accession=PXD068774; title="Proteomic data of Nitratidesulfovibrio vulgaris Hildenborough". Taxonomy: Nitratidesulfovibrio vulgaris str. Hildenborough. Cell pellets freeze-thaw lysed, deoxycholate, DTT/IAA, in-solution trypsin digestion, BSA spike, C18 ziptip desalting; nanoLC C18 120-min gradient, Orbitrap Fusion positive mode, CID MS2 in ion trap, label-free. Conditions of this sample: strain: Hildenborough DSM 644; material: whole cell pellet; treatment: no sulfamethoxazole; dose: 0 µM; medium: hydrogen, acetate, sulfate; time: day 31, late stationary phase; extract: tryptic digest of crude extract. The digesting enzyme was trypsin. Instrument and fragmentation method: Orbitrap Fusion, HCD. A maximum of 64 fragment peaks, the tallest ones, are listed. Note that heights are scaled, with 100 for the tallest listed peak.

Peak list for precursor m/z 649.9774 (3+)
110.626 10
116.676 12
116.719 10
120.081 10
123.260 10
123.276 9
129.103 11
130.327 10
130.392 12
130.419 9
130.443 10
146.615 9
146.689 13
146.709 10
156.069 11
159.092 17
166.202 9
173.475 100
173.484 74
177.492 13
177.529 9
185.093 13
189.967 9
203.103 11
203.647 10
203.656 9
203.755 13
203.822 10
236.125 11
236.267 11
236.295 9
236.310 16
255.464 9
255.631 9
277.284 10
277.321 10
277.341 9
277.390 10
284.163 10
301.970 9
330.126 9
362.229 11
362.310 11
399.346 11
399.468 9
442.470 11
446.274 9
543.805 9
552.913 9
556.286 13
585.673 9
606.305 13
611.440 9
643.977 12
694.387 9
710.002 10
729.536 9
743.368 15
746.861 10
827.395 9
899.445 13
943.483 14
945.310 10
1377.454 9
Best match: QAQQGVDFMTVHC(+57.02)GLTR
Chance of being right: 0.90
Mods: carbamidomethylation on C13
Elemental formula: C81H130N26O26S2
Calculated monoisotopic mass: 1946.9091 Da
From protein: Phosphomethylpyrimidine synthase (thiC, Q72C73)
Residues: 154-170
Observed mass: 1946.910 Da
Fragment assignments:
110.626 10 ?
116.676 12 ?
116.719 10 ?
120.081 10 imm F
123.260 10 ?
123.276 9 ?
129.103 11 ?
130.327 10 ?
130.392 12 ?
130.419 9 ?
130.443 10 ?
146.615 9 ?
146.689 13 ?
146.709 10 ?
156.069 11 ?
159.092 17 ?
166.202 9 ?
173.475 100 ?
173.484 74 ?
177.492 13 ?
177.529 9 ?
185.093 13 ?
189.967 9 ?
203.103 11 ?
203.647 10 ?
203.656 9 ?
203.755 13 ?
203.822 10 ?
236.125 11 ?
236.267 11 ?
236.295 9 ?
236.310 16 ?
255.464 9 ?
255.631 9 ?
277.284 10 ?
277.321 10 ?
277.341 9 ?
277.390 10 ?
284.163 10 ?
301.970 9 ?
330.126 9 ?
362.229 11 ?
362.310 11 ?
399.346 11 ?
399.468 9 ?
442.470 11 ?
446.274 9 y4
543.805 9 ?
552.913 9 ?
556.286 13 ?
585.673 9 ?
606.305 13 y5
611.440 9 ?
643.977 12 parent-H2O³⁺
694.387 9 ?
710.002 10 ?
729.536 9 ?
743.368 15 y6
746.861 10 y13²⁺
827.395 9 ?
899.445 13 ?
943.483 14 y8
945.310 10 ?
1377.454 9 ?